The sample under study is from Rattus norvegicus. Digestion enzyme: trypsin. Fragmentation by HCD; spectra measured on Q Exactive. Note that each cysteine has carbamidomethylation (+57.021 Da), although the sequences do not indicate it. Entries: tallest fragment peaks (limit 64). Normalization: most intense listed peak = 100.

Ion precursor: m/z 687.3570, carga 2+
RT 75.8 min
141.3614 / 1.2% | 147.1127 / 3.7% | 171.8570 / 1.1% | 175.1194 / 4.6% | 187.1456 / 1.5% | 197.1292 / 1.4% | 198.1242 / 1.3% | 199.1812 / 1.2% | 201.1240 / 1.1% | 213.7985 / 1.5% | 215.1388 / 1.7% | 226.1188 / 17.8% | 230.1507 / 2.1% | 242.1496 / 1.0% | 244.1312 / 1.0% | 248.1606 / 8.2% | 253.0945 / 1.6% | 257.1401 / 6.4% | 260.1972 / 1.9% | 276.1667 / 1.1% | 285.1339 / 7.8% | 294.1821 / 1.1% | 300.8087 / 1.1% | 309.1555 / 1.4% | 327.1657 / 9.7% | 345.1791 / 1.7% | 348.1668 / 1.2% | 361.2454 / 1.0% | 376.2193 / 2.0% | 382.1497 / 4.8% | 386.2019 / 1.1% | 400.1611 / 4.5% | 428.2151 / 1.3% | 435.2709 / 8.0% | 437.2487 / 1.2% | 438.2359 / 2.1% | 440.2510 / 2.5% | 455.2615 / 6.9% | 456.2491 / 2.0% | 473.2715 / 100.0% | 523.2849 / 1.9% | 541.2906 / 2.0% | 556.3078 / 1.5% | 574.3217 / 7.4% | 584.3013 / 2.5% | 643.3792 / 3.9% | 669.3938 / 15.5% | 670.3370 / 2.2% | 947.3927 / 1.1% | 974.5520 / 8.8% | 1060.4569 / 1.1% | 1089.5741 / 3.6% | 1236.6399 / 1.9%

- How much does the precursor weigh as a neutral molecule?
  Neutral mass = 2 × (m/z − 1.00728) = 1372.699 Da.

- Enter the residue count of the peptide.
  12 residues long.

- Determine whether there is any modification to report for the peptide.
  None to report.

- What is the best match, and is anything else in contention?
  1) HFDPSTSLQTIK (99%)

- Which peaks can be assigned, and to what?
  147.1127  y1
260.1972  y2
361.2454  y3
974.5520  y9
1089.5741  y10
1236.6399  y11
285.1339  b2
400.1611  b3
382.1497  b3-H2O
257.1401  a2